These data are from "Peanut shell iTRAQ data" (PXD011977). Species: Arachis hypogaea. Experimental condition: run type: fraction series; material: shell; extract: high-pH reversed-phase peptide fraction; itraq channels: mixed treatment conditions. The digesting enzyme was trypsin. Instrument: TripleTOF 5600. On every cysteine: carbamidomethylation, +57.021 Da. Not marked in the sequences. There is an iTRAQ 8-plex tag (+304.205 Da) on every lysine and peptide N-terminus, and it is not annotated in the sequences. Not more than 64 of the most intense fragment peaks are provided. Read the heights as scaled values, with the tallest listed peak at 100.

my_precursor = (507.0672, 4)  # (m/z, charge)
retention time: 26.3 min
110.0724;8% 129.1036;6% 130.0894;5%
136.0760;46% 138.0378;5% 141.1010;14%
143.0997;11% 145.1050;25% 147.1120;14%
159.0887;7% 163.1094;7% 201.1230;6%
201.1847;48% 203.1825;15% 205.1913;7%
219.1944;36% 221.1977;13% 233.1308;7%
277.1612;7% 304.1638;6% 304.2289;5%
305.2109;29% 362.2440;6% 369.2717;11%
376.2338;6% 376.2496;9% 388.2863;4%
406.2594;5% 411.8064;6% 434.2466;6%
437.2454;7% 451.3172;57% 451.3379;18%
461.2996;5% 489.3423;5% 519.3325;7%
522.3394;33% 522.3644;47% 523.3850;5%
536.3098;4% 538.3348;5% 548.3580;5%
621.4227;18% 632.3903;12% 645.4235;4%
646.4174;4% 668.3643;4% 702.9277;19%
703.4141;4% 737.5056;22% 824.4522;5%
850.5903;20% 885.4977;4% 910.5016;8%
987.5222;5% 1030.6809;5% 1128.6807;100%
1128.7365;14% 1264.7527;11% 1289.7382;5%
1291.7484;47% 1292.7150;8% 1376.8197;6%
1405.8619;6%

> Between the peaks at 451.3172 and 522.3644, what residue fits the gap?
gap=71.0472; residue=alanine (A); residue mass=71.0371

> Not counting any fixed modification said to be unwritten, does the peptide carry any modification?
Negative.

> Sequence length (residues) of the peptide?
Residues: 9.

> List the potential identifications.
KLYDYLVAK
Certainty: 99%

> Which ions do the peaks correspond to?
136.0760 (immonium Y), 305.2109 (cleaved tag), 451.3172 (y1), 522.3644 (y2), 621.4227 (y3), 702.9277 (b6++), 737.5056 (b1), 850.5903 (b2), 1128.6807 (b4), 1291.7484 (b5)

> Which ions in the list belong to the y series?
y1, y2 and y3.